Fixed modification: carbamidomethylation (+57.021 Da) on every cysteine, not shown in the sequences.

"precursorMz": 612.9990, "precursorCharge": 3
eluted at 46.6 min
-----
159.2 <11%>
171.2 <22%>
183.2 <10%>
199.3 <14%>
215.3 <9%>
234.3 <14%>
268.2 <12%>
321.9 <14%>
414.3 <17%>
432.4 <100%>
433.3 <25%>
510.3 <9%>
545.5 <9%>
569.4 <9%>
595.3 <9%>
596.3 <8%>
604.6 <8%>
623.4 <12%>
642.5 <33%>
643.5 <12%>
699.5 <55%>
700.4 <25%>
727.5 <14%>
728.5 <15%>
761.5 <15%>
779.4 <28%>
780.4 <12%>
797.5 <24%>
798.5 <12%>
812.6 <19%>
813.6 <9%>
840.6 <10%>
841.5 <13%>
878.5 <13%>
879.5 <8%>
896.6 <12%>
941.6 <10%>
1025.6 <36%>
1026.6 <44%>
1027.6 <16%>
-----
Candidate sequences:
1) IGHSLDSSVELGPLPTSK, 99%
Intensity explained: 70%; Cleavages seen: 10 of 17; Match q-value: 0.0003; Protein match: Aldehyde dehydrogenase domain-containing protein (Tb08.6H23.40, Q57U66); Protein positions: 433-450; Organism: Trypanosoma brucei
Interpreted peaks:
171.2,b2
234.3,y2
321.9,y6^2
414.3,y4-18
432.4,y4
433.3,y4 13C
545.5,y5
623.4,b6
642.5,y6
643.5,y6 13C
699.5,y7
700.4,y7 13C
779.4,b8-18
780.4,b8-18 13C
797.5,b8
798.5,b8 13C
812.6,y8
813.6,y8 13C
878.5,b9-18
879.5,b9-18 13C
896.6,b9
941.6,y9
1025.6,b10

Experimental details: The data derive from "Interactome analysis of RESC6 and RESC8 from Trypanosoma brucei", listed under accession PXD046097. Taxonomy: Trypanosoma brucei. The sample: strain: procyclic form 29-13; material: mitochondrial extract; extract: streptavidin pulldown of biotinylated proteins; genotype: RESC8-TurboID, RESC14 RNAi. The sample was digested using trypsin. MS/MS on Orbitrap Fusion Lumos, fragmentation by HCD. Fragment m/z values are accurate only to about 0.5.